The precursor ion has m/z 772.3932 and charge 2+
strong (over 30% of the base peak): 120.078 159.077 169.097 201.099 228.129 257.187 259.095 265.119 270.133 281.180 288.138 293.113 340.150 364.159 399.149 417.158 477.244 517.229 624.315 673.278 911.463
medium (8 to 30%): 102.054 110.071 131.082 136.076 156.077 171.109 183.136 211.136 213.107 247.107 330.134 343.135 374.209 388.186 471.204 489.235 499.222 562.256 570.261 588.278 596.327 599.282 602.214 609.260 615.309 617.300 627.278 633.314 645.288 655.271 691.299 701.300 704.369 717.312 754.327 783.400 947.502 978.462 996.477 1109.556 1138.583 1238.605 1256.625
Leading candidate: EYLNLPEHIFPAT - high
Elemental formula: C73H106N16O21; Precursor mass error: +0.0 ppm; Explained intensity: 31%; Bonds covered: 6 of 12; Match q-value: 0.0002; Observed mass: 1542.772 Da; Order not fixed by the main ion series: E1-Y2, N4-L5, P6-H8, P11-T13
Ions assigned: a1 102.054, H immonium 110.071, F immonium 120.078, Y immonium 136.076, a2 265.119, b2 293.113, PEH internal 364.159, b3-H2O 388.186, LPEH internal 477.244, b5-H2O 615.309, PEHIF internal 624.315, b5 633.314, y8 911.463, b8-H2O 978.462, b8 996.477, b9 1109.556, y10 1138.583, b10-H2O 1238.605, b10 1256.625

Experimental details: Cleavage enzyme: trypsin.